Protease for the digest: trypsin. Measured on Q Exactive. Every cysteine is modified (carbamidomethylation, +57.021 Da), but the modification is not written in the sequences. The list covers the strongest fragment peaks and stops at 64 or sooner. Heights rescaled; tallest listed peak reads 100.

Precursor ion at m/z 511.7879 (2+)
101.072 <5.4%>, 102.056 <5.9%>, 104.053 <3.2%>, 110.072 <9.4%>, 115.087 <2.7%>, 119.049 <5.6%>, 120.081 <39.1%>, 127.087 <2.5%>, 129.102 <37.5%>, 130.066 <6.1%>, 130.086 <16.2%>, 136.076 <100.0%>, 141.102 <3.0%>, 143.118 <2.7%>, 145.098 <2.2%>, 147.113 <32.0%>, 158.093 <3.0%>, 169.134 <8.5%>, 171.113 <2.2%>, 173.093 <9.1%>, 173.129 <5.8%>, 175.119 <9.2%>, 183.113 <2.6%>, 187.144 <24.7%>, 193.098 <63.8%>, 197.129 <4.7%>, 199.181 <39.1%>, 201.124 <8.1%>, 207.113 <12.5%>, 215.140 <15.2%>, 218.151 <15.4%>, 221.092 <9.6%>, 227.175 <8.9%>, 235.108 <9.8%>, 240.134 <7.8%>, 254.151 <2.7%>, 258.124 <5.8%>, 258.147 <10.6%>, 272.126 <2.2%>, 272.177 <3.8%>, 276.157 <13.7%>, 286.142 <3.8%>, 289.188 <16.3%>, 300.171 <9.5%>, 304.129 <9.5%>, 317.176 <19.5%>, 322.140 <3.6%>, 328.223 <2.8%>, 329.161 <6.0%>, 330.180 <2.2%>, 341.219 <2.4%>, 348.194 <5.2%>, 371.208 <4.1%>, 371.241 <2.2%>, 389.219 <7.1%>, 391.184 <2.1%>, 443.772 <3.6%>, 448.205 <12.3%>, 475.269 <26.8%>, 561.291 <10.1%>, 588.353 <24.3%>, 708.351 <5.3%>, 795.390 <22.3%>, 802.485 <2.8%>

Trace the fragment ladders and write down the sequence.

The 2+ precursor ion, m/z 511.7879, has neutral mass 1021.561 Da.

y ladder as read from the C-terminus, with water plus a proton (19.018) as the base:
y1 147.113: +128.095 = K
y2 218.151: +71.038 = A
y3 289.188: +71.037 = A
y4 475.269: +186.081 = W
y5 588.353: +113.084 = L/I
y7 802.485: +214.132 = a gap that could be L/I + T
Gap between the last y ion and the whole peptide (MH+): 220.08 = a gap that could be G + Y

From the N-terminus, the b series, with one proton (1.007) as its origin:
b2 221.092: +220.085 = a gap that could be G + Y
b3 322.140: +101.048 = T

b 322.140 plus y 588.353 differs from the neutral mass plus two protons by 113.08 = L/I

So far the sequence reads [220.085]TLLWAAK, with masses in place of the unread parts. Leu and Ile weigh the same, so both are written L.

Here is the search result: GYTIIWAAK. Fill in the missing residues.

Gap 220.085 -> GY (220.085)
The whole peptide comes to 1021.560 Da, against 1021.561 measured.

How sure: confident
Peak labels: 147.11 is y1 | 218.15 is y2 | 289.19 is y3 | 475.27 is y4 | 588.35 is y5 | 802.49 is y7 | 221.09 is b2 | 322.14 is b3 | 129.10 is y1-H2O | 130.09 is y1-NH3 | 201.12 is y2-NH3 | 304.13 is b3-H2O | 193.10 is a2 | 187.14 is int. TI-CO | 197.13 is int. TI-H2O | 215.14 is int. TI | 258.12 is int. WA | 272.18 is int. IW-CO | 300.17 is int. IW | 328.22 is int. TII | 329.16 is int. WAA | 371.21 is int. IWA | 136.08 is imm(Y)
Another precursor seems to contribute: ILSFLGDEK/2 at m/z 511.28, with 227.18 is b2 | 276.16 is y2 | 391.18 is y3 | 448.21 is y4 | 561.29 is y5 | 795.39 is y7